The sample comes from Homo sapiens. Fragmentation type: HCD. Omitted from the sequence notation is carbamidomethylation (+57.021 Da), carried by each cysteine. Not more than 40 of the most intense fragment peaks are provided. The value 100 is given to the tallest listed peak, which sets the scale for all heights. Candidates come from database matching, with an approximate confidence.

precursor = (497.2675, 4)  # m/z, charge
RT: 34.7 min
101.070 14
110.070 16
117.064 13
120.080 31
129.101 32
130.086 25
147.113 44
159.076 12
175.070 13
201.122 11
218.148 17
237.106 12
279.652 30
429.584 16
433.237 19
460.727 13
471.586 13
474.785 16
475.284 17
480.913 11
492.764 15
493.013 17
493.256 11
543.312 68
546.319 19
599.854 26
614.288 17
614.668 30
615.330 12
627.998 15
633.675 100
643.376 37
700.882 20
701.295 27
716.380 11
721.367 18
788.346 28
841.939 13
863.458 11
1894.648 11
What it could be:
1. SGGRDLDSLHRFVLSQAK (99%)
Modifications: none | Molecular formula: C85H140N28O27 | Calculated monoisotopic mass: 1985.0443 Da | Error: -1.7 ppm | Explained intensity: 72% | Cleavages seen: 12 of 17 | Protein: Thioredoxin domain-containing protein 5 (TXNDC5, Q8NBS9) | Location: 412-429 | Order not fixed by the main ion series: G3-D5, R11-V13, S15-Q16
Fragment ions:
101.070 imm(Q)
110.070 imm(H)
117.064 a2
120.080 imm(F)
129.101 y1-H2O
130.086 y1-NH3
147.113 y1
201.122 y2-NH3
218.148 y2
237.106 b5++
433.237 y4
474.785 y8++
475.284 y8++ isotope
480.913 b13+++
492.764 parent-H2O++++
493.013 parent-NH3++++
543.312 y9++
546.319 y5
599.854 y10++
614.668 y16+++
633.675 y17+++
643.376 y11++
700.882 y12++
788.346 b8